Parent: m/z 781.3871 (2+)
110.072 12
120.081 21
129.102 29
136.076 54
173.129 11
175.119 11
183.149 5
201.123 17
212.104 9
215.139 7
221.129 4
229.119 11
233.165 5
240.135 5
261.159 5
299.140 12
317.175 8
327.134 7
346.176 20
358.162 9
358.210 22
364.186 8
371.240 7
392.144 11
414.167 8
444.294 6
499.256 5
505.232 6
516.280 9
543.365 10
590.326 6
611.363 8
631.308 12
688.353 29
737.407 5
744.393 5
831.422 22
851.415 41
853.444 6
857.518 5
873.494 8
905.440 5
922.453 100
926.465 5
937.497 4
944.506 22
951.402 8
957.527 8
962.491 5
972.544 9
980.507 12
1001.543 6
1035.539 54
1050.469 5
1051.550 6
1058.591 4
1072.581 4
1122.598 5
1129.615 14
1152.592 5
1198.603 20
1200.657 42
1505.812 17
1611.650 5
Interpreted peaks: {"175.12": "y1", "688.35": "y6", "851.42": "y7", "922.45": "y8", "1035.54": "y9", "1198.60": "y10", "201.12": "b2", "364.19": "b3", "346.18": "b3-H2O", "173.13": "a2", "299.14": "internal YY-CO", "327.13": "internal YY", "414.17": "internal SYY", "136.08": "Imm-Y"}
Likeliest peptide: LSYYIAYGNWGVR
Estimated confidence: 0.90
Chemical formula: C75H104N18O19; Calculated mass: 1560.7725 Da; Share of listed intensity explained: 45%; Bond coverage: 7 of 12; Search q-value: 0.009; Organism: Candida albicans; Precursor neutral mass: 1560.760 Da

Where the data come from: Species sampled: Candida albicans. Experimental condition: strain: T0; genotype: wild type; material: cells; medium: YPD; time: exponential phase (OD 1.0-1.5). Enzymatic digestion was performed using trypsin. Source instrument: Q Exactive.